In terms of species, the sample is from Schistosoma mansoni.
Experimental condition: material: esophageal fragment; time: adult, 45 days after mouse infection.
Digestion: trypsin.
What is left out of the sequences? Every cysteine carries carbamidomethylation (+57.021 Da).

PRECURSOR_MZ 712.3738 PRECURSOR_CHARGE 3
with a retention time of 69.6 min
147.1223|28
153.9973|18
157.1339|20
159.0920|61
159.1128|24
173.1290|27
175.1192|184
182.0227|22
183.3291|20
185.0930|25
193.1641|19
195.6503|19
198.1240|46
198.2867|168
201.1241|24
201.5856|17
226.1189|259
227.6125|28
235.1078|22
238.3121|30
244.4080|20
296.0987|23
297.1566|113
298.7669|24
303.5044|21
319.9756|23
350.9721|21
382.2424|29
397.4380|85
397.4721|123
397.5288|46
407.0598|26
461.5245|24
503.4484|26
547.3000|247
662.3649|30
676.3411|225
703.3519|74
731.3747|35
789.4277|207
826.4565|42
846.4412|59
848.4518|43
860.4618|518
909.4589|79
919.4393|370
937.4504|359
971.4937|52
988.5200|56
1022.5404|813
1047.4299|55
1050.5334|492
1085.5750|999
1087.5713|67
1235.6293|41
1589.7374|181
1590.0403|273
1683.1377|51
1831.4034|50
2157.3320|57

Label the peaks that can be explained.
Imm-W (159.0920) | internal SL-CO (173.1290) | y1 (175.1192) | internal PQ-CO (198.1240) | internal SL (201.1241) | internal PQ (226.1189) | internal SF (235.1078) | internal PQA (297.1566) | y4 (547.3000) | y5 (676.3411) | b6 (703.3519) | y6 (789.4277) | y7 (860.4618) | a8 (909.4589) | b8-H2O (919.4393) | b8 (937.4504) | y8-NH3 (971.4937) | y8 (988.5200) | a9 (1022.5404) | b9 (1050.5334) | y9 (1085.5750)

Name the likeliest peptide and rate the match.
SRPQSFFSLPQAIEWSVR
Certainty: almost certain, 99%

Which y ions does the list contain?
y1, y4, y5, y6, y7, y8 and y9.

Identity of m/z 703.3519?
The identity of the m/z 703.3519 peak is b6: the first 6 residues (SRPQSF), charge 1+.

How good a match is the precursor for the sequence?
Expected m/z 712.3726; deviation +1.7 ppm.

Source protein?
Protein phosphatase methylesterase 1 (A0A3Q0KVG9), residues 182 to 199.